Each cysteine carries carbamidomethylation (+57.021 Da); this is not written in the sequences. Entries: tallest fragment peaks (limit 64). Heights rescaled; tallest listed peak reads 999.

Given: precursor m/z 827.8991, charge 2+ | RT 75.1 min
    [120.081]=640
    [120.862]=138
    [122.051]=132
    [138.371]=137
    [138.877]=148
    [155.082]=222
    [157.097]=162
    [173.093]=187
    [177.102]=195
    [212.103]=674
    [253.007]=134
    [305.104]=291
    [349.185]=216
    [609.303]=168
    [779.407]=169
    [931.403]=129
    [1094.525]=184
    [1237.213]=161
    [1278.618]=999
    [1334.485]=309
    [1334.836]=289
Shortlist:
1) ATGFPSWEGLFWEK: 0.90
Modified residues: none | Matched intensity: 57% | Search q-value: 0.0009 | From protein: MPN domain-containing protein (SMACR_02111, A0A8S8ZKF6) | Residues: 1530-1543 | Protein's organism: Sordaria macrospora | Stretches of unproven order: A1-T2, G3-F4, P5-S6, W7-E8, G9-L10, F11-K14
Peaks accounted for: y4 (609.303); y6 (779.407); y8 (1094.525); y10 (1278.618); b2 (173.093); b2-H2O (155.082); b3-H2O (212.103); imm(F) (120.081)

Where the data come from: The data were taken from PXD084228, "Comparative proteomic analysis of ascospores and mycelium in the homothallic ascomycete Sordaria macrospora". The sample analysed here came from Sordaria macrospora. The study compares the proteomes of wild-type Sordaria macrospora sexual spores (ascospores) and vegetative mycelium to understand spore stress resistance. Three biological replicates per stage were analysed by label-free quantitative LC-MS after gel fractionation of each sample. The sample: genotype: wild type; medium: SWG medium. The protease used was trypsin. Instrument used: Q Exactive HF. Fragmentation used: HCD.